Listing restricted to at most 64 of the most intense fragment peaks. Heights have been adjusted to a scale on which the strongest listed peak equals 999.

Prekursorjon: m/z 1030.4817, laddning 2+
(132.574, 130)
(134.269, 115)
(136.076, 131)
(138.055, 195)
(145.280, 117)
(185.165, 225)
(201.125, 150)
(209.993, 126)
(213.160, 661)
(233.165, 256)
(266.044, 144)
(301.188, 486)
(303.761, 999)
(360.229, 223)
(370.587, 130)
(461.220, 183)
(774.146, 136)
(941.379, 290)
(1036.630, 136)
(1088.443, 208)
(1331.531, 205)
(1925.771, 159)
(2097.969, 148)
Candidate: VLFLQQDQFGGN(-nh3)GPDC(cam)PGK 0.35
Neutral mass: 2058.949 Da
Assigned peaks: 185.17 [a2], 213.16 [b2], 301.19 [y3], 360.23 [b3], 461.22 [y4], 941.38 [y10], 1088.44 [y11], 1331.53 [y13]

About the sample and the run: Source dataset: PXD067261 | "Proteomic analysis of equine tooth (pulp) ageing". Source species: Equus caballus. Label-free proteomics of horse cheek tooth dental pulp to characterise protein changes with ageing and dental disease. Teeth came from mature adult, old healthy and diseased (apical infection) horses, with old healthy teeth as age-matched controls for disease. Experimental condition: material: dental pulp of cheek tooth; extract: guanidine hydrochloride extract. Peptides were produced with trypsin as the protease. MS/MS acquired on Q Exactive HF.